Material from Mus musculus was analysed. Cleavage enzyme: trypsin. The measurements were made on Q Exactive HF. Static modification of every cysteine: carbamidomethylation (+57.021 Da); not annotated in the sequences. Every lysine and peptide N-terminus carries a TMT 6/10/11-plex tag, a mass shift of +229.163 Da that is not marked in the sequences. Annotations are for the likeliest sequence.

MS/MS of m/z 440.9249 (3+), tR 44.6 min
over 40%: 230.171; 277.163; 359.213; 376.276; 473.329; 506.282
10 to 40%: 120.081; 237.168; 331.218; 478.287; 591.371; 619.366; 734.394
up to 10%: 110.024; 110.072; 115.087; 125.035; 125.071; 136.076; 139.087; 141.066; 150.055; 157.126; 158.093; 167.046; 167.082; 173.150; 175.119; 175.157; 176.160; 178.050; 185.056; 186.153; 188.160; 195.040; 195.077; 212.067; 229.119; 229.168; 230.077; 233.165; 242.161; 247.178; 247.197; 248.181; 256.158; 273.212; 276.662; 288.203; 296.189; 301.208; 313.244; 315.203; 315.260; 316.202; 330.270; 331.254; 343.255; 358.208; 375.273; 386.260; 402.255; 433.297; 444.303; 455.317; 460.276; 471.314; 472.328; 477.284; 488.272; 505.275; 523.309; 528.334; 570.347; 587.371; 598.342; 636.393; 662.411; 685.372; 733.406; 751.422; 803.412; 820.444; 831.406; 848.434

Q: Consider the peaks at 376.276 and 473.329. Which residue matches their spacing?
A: Gap 97.053: proline (P), residue mass 97.053.

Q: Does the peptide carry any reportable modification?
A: No reportable modification.

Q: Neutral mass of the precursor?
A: 1319.753 Da, where the mass equals 3 times (m/z − 1.00728).

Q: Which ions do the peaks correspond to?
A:
ion	m/z
y1 +K	376.28
y2 +P	473.33
y2²⁺	237.17
y3 +N	587.37
b1 +E	359.21
b2 +F	506.28
b3 +I	619.37
b4 +D	734.39
b5 +N	848.43
y2-H2O	455.32
y3-NH3	570.35
y4-NH3	685.37
b2-H2O	488.27
b5-NH3	831.41
a1	331.22
a2	478.29
a3	591.37
a5	820.44
internal-ID	229.12
internal-DN	230.08
Imm-F	120.08
cleaved tag	230.17

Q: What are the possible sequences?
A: EFIDNPK [99%]

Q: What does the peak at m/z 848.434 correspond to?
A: The peak at m/z 848.434 belongs to b5, i.e. the first 5 residues (EFIDN), charge 1+.

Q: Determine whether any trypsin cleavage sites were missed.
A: Missed sites: 0.

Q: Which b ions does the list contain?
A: b1, b2, b3, b4 and b5.